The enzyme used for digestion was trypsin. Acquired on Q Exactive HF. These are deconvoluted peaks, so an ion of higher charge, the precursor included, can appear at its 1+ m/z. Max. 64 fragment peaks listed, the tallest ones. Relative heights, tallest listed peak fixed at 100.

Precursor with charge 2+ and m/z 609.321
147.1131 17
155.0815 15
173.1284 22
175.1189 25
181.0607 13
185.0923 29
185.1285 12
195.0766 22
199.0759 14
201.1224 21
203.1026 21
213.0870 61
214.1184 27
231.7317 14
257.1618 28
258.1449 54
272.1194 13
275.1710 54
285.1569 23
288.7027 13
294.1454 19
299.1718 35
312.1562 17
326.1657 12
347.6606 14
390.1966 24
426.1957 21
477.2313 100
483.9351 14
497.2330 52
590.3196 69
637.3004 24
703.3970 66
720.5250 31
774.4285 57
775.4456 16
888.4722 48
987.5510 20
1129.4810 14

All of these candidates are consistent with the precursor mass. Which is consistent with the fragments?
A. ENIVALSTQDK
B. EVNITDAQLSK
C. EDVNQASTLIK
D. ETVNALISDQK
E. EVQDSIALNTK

D

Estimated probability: 99%
Fragment matches: 147.1131: y1+ | 275.1710: y2+ | 390.1966: y3+ | 477.2313: y4+ | 590.3196: y5+ | 703.3970: y6+ | 774.4285: y7+ | 888.4722: y8+ | 987.5510: y9+ | 257.1618: y2-H2O+ | 258.1449: y2-NH3+ | 213.0870: b2-H2O+ | 312.1562: b3-H2O+ | 426.1957: b4-H2O+ | 497.2330: b5-H2O+ | 203.1026: a2+ | 173.1284: int TV-CO | 185.1285: int AL | 201.1224: int TV | 214.1184: int VN | 285.1569: int VNA | 299.1718: int NAL